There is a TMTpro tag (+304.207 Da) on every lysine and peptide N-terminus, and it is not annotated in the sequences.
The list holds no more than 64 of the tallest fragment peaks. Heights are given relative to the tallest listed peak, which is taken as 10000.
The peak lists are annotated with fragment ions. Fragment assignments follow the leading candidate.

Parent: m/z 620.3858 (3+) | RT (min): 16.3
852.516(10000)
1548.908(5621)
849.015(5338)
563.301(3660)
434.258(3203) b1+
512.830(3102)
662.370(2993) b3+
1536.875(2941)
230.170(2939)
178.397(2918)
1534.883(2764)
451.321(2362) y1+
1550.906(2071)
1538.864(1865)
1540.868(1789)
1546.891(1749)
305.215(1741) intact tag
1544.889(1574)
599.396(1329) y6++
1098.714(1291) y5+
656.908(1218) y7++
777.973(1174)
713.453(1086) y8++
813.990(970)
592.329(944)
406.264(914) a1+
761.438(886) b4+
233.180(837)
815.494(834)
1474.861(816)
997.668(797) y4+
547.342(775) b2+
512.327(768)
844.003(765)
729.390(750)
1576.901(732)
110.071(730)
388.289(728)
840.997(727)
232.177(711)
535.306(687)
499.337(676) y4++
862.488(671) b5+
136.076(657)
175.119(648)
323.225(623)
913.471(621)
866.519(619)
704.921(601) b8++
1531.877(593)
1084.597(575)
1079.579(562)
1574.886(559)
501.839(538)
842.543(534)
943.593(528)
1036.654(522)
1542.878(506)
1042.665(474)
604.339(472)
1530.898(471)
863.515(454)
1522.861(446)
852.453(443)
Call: EIDVTGGKK [99%]
PTMs: only the fixed ones
Chemical formula: C64[13C]21H146N14[15N]6O24
Explained intensity: 22%
Bonds covered: 6 of 8
Protein: Small ribosomal subunit protein eS7B (RPS7B, P48164)
Residues: 48-56
Taxon: Saccharomyces cerevisiae
Measured neutral mass: 1858.136 Da

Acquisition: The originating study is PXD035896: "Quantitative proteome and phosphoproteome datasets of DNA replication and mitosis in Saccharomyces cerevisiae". Derived from Saccharomyces cerevisiae. Cells harvested by centrifugation, rinsed with 20% TCA, digested, TMT-labelled and multiplexed; proteome and phosphopeptide-enriched fractions analysed on Orbitrap Fusion Lumos and Orbitrap Eclipse. The sample: strain: W303; material: cells; genotype: wild type; medium: YEPD (yeast extract, peptone, glucose); method: TMT isobaric labelling. Peptides were generated by digestion with trypsin. Fragmented using HCD.